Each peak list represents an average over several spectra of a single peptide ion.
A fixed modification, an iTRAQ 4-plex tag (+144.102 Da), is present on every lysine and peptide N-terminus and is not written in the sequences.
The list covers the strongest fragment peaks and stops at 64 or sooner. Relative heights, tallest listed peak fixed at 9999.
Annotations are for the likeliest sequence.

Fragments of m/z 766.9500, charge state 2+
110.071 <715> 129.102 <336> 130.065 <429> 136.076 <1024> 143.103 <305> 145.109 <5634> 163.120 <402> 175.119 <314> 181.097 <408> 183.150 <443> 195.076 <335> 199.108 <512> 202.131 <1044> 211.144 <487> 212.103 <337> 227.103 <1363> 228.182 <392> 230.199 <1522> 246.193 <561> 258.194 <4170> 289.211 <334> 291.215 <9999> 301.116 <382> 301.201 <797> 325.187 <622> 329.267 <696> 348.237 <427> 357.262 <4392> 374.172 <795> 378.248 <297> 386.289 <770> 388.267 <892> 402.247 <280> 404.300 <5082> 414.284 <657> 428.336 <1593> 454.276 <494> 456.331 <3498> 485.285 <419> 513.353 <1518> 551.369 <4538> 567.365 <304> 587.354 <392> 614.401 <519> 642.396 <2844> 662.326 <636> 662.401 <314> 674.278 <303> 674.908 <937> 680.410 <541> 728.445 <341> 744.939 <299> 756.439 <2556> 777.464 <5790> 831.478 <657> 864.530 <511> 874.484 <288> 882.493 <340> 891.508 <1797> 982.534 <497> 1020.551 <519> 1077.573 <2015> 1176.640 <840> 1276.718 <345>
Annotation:
145.109	cleaved tag
199.108	internal PE-CO
212.103	internal NP
227.103	internal PE
230.199	a1
258.194	b1
291.215	y1
301.116	internal GEN
329.267	a2
357.262	b2
374.172	internal PEF
386.289	y2-H2O
404.300	y2
428.336	a3
456.331	b3
513.353	b4
551.369	y3
614.401	a5
642.396	b5
662.401	y4-H2O
680.410	y4
728.445	a6
756.439	b6
777.464	y5
874.484	y6-NH3
891.508	y6
982.534	b8
1020.551	y7
1077.573	y8
1176.640	y9
Call: LVVGENPEFIK
Match confidence: 0.99
Elemental formula: C66[13C]6H117N15[15N]2O19
Matched intensity: 79%
Backbone bonds with an ion: 10 of 10
Order not fixed by the main ion series: none

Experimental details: The analysed material came from Plasmodium falciparum. Fragmented by HCD.